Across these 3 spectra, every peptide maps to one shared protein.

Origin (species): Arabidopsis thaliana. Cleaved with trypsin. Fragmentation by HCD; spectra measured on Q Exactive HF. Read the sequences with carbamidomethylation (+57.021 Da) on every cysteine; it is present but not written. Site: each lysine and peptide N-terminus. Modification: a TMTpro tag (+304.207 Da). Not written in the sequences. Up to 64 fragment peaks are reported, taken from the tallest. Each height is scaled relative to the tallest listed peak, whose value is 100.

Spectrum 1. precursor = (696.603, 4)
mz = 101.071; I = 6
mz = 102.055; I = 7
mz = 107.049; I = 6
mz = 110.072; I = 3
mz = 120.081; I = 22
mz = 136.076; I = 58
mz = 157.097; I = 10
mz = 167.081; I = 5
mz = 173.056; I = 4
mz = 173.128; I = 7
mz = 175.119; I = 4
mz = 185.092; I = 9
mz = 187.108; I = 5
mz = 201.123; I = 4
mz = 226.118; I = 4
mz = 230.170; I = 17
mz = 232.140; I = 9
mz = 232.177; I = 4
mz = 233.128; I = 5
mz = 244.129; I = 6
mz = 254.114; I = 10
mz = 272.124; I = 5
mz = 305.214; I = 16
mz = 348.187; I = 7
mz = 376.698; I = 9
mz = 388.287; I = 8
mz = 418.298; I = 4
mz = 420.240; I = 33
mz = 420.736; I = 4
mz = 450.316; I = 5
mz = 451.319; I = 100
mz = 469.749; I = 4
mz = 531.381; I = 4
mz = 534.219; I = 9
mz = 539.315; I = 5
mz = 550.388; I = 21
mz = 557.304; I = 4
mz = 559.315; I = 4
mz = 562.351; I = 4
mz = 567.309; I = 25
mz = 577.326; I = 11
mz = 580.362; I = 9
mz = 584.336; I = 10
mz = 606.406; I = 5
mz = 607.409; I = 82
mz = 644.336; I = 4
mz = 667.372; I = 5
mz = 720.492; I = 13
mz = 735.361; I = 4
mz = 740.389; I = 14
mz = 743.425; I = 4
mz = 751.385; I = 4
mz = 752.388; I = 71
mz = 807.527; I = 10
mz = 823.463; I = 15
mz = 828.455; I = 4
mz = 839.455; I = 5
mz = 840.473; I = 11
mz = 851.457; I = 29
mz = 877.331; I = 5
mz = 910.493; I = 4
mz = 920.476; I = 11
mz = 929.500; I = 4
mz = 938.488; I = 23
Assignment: DFQGVSPSSFDGNGNYSIGVK - 90%
What each peak is:
  451.319 y1
  550.388 y2
  607.409 y3
  720.492 y4
  807.527 y5
  420.240 b1
  567.309 b2
  752.388 b4
  851.457 b5
  938.488 b6
  735.361 b4-NH3
  920.476 b6-H2O
  539.315 a2
  667.372 a3
  823.463 a5
  910.493 a6
  157.097 int(GV)
  167.081 int(SP-H2O)
  173.056 int(DG)
  173.128 int(SI-CO)
  185.092 int(SP)
  187.108 int(VS)
  201.123 int(SI)
  226.118 int(GVS-H2O)
  244.129 int(GVS)
  254.114 int(SPS-H2O)
  272.124 int(SPS)
  534.219 int(PSSFD)
  101.071 immonium Q
  120.081 immonium F
  136.076 immonium Y
  305.214 tag ion

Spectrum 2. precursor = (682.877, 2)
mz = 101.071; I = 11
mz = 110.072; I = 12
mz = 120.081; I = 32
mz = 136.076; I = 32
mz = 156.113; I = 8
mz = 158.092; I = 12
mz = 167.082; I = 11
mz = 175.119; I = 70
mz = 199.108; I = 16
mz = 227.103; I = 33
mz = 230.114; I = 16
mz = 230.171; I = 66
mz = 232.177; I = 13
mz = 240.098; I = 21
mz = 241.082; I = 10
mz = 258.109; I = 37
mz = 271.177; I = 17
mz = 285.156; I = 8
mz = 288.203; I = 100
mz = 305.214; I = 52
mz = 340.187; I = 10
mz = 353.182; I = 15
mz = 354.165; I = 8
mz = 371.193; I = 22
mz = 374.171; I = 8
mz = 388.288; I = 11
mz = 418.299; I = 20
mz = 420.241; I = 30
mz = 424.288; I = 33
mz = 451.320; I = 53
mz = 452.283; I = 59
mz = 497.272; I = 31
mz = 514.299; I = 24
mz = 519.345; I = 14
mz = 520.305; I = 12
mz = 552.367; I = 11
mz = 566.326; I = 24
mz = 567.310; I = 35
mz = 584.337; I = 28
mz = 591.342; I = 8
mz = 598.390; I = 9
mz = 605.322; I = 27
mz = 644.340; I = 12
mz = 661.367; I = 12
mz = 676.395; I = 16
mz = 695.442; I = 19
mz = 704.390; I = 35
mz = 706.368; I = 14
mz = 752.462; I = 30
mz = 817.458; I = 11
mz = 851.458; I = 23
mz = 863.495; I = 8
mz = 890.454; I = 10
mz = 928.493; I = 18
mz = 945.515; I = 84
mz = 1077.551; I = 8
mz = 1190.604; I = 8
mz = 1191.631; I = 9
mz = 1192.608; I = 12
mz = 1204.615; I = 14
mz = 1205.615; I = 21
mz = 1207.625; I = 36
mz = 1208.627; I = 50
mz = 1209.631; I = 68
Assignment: DQGVFPEIR - 99%
What each peak is:
  175.119 y1
  288.203 y2
  514.299 y4
  661.367 y5
  817.458 y7
  945.515 y8
  420.241 b1
  605.322 b3
  704.390 b4
  851.458 b5
  1077.551 b7
  158.092 y1-NH3
  271.177 y2-NH3
  497.272 y4-NH3
  644.340 y5-NH3
  928.493 y8-NH3
  520.305 a2
  676.395 a4
  285.156 int(QGV)
  340.187 int(PEI)
  374.171 int(FPE)
  101.071 immonium Q
  120.081 immonium F
  305.214 tag ion

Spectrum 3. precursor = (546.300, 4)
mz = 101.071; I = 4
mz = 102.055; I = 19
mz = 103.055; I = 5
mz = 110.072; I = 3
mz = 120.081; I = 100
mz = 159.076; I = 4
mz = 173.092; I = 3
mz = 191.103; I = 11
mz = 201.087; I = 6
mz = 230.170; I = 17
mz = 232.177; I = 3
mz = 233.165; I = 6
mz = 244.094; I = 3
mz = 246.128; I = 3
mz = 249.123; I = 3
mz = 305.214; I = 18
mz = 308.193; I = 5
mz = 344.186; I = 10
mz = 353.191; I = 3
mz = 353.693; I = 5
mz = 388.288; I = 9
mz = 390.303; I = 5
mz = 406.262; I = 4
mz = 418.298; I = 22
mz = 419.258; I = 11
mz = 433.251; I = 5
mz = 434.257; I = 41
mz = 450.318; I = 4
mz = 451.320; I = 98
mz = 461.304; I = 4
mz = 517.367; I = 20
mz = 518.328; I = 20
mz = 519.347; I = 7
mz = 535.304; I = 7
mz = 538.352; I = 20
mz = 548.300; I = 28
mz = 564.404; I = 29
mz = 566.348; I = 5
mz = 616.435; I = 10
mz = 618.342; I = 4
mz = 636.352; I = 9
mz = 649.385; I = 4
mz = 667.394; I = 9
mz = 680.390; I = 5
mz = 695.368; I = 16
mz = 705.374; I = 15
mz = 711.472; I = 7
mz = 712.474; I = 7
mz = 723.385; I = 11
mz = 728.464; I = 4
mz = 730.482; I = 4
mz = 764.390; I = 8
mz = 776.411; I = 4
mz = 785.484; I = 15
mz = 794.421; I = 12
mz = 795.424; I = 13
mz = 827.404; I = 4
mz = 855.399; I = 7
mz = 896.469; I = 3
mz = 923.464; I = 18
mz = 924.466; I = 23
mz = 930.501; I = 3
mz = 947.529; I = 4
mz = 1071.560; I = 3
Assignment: IVVNCGIGDAAQNDK - 99%
What each peak is:
  451.320 y1
  566.348 y2
  680.390 y3
  418.298 b1
  517.367 b2
  616.435 b3
  730.482 b4
  947.529 b6
  712.474 b4-H2O
  930.501 b6-NH3
  390.303 a1
  244.094 int(GDA)
  101.071 immonium Q
  305.214 tag ion

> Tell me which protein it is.
Large ribosomal subunit protein uL5c (RPL5, O04603).

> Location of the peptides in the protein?
IVVNCGIGDAAQNDK (89-103), DFQGVSPSSFDGNGNYSIGVK (168-188), DQGVFPEIR (189-197).

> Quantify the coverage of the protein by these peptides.
Coverage: 45 of 262 residues, 17%.